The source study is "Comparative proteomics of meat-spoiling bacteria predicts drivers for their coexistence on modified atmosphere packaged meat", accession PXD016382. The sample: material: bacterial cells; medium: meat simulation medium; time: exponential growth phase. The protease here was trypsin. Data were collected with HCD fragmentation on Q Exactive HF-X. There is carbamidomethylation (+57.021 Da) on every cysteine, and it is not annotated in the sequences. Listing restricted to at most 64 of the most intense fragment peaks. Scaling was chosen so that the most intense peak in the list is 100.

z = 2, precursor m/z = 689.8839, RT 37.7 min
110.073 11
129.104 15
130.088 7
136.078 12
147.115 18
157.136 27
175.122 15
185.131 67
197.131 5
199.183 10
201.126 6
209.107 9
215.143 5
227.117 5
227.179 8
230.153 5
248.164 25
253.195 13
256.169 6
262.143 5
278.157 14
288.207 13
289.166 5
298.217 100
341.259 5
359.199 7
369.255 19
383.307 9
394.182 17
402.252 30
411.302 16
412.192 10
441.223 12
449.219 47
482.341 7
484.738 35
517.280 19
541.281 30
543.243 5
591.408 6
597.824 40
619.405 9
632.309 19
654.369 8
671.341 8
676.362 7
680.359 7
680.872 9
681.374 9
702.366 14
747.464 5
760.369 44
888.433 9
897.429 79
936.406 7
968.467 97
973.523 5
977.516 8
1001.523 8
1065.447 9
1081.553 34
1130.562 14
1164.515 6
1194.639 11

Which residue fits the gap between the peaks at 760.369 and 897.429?
The spacing of 137.060 matches histidine (H), whose residue mass is 137.059.

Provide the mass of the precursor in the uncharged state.
With 1.00728 as the proton mass, (m/z − 1.00728) × 2 = 1377.753 Da.

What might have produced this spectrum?
ALLIAHQDDINR 99%

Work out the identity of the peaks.
y1 = 175.122; y2 = 289.166; y3 = 402.252; y4 = 517.280; y5 = 632.309; y6 = 760.369; y7 = 897.429; y7++ = 449.219; y8 = 968.467; y8++ = 484.738; y9 = 1081.553; y9++ = 541.281; y10 = 1194.639; y10++ = 597.824; y11++ = 654.369; b2 = 185.131; b3 = 298.217; b4 = 411.302; b5 = 482.341; b6 = 619.405; b7 = 747.464; b9 = 977.516; a2 = 157.136; a4 = 383.307; a6 = 591.408; precursor-NH3++ = 681.374; internal LL-CO = 199.183; internal AH = 209.107; internal LL = 227.179; imm H = 110.073

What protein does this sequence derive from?
Glycerol dehydrogenase (MX635_09215, A0AAW8RED7, Carnobacterium divergens), residues 32 to 43; the same sequence is also encoded elsewhere (other genes: 1).

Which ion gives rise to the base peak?
The ion b3 accounts for m/z 298.217: the first 3 residues (ALL), charge 1+.

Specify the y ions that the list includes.
y1, y2, y3, y4, y5, y6, y7, y8, y9, y10 and y11.